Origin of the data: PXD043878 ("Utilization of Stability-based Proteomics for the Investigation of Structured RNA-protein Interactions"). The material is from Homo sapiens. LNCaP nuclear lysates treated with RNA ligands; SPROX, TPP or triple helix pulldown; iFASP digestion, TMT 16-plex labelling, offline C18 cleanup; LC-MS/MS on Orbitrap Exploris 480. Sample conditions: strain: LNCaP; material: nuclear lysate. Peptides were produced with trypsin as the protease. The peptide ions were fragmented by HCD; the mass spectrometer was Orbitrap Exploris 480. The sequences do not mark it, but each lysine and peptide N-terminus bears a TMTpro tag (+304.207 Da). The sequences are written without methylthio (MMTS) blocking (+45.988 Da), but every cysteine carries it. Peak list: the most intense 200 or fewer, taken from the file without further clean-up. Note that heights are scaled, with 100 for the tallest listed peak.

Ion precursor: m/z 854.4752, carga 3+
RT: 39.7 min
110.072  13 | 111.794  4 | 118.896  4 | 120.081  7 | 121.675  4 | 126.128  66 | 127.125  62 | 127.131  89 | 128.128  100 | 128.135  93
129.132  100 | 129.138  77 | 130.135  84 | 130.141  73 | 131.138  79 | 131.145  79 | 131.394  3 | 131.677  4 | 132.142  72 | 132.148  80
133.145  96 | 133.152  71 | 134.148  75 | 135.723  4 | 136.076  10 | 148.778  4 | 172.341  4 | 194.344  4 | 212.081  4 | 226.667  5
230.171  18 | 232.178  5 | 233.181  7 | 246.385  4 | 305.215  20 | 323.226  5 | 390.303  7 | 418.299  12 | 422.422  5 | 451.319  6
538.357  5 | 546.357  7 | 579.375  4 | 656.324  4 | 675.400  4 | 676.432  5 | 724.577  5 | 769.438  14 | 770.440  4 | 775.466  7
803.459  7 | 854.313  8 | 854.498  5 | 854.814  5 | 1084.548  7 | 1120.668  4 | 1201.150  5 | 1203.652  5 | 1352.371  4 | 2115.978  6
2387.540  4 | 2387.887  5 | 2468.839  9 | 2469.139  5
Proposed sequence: LQEQLEKAEDGSSSK
Confidence: 0.99
Other candidates: -
Formula: C91[13C]21H188N22[15N]6O38; Monoisotopic mass: 2560.4166 Da; Error: -5.0 ppm; Cleavages seen: 8 of 14; Source protein: Ribosome-binding protein 1 (RRBP1, Q9P2E9); Protein positions: 1391-1405; Protein's organism: Homo sapiens; Observed mass: 2560.404 Da; Residues the ladder does not order: L5-K7, A8-D10, G11-S13
Fragment ions: 126.128 = tag reporter, 127.125 = tag reporter, 127.131 = tag reporter, 128.128 = tag reporter, 128.135 = tag reporter, 129.132 = tag reporter, 129.138 = tag reporter, 130.135 = tag reporter, 130.141 = tag reporter, 131.138 = tag reporter, 131.145 = tag reporter, 132.142 = tag reporter, 132.148 = tag reporter, 133.145 = tag reporter, 133.152 = tag reporter, 134.148 = tag reporter, 305.215 = intact tag, 390.303 = a1, 418.299 = b1, 451.319 = y1, 538.357 = y2, 546.357 = b2, 675.400 = b3, 769.438 = y5, 770.440 = y5 isotope, 775.466 = a4, 803.459 = b4, 1084.548 = y8